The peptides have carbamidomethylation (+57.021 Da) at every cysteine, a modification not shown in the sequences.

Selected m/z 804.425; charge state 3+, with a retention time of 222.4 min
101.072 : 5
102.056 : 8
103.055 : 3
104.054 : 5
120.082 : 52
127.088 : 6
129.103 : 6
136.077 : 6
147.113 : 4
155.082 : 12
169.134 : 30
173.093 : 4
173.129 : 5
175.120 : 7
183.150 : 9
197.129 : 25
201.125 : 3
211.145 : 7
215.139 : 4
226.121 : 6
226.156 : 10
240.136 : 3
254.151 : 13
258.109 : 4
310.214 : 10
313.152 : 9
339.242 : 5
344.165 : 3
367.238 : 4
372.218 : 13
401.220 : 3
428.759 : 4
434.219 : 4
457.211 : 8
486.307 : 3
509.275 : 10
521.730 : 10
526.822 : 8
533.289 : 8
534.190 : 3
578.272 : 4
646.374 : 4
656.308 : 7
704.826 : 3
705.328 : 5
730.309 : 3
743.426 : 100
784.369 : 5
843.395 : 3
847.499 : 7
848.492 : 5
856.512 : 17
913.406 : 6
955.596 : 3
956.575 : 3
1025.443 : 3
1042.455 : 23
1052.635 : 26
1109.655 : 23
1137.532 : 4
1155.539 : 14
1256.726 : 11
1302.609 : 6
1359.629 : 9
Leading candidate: PQSPVM[Oxidation]QEEIFGPVLPIVCVR
Match probability: 0.99
Molecular formula: C108H175N27O31S2
Taxon: Homo sapiens
Neutral mass: 2410.253 Da
Stretches of unproven order: P1-Q2, P4-V5, P13-V14, C19-V20
Explained peaks: immonium Q (101.07), immonium E (102.06), immonium M (104.05), immonium F (120.08), GP-CO internal (127.09), GP internal (155.08), PV-CO internal (169.13), y1 (175.12), LP-CO internal (183.15), PV internal (197.13), LP internal (211.15), b2 (226.12), GPV internal (254.15), QE internal (258.11), PVL internal (310.21), b3 (313.15), PVM[Oxidation] internal (344.17), GPVL internal (367.24), y6++ (372.22), FGPV internal (401.22), y7++ (428.76), y3 (434.22), b5 (509.28), y9++ (526.82), y4 (533.29), M[Oxidation]QEE internal (534.19), y5 (646.37), b6 (656.31), PVM[Oxidation]QEE internal (730.31), y6 (743.43), b7 (784.37), y7 (856.51), b8 (913.41), b9 (1042.46), y9 (1052.64), y10 (1109.66), b10-H2O (1137.53), b10 (1155.54), y11 (1256.73), b11 (1302.61), b12 (1359.63)

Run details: Taxonomy: Homo sapiens. Sample details: material: cell line; clinical group: cervical cancer; strain: ME180C13. Precursors were fragmented using HCD.